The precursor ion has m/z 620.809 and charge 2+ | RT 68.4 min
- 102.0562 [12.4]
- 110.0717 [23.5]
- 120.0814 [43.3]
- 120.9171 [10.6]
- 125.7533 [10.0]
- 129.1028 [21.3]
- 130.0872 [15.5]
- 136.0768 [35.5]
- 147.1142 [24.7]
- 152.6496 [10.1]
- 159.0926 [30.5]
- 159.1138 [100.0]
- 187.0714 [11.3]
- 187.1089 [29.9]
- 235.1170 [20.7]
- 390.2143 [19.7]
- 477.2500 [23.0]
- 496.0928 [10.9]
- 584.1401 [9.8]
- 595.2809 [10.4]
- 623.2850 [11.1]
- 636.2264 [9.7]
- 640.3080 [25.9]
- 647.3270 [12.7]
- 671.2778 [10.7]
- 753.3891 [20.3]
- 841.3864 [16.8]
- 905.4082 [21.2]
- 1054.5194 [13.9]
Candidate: SVDWIYSWGK 0.99
Formula: C60H81N13O16
Monoisotopic mass: 1239.5924 Da
Bonds covered: 6 of 9
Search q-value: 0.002
Protein's organism: Saccharomyces cerevisiae
Neutral mass: 1239.603 Da
Order not fixed by the main ion series: S1-V2, D3-W4, W8-G9
Peak labels:
147.1142	y1
390.2143	y3
477.2500	y4
640.3080	y5
753.3891	y6
1054.5194	y8
187.1089	b2
129.1028	y1-H2O
130.0872	y1-NH3
623.2850	y5-NH3
159.1138	a2
136.0768	Y immonium
159.0926	W immonium

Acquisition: Sample source (organism): Saccharomyces cerevisiae. The peptides result from digestion with trypsin. Tandem mass spectra were obtained by HCD.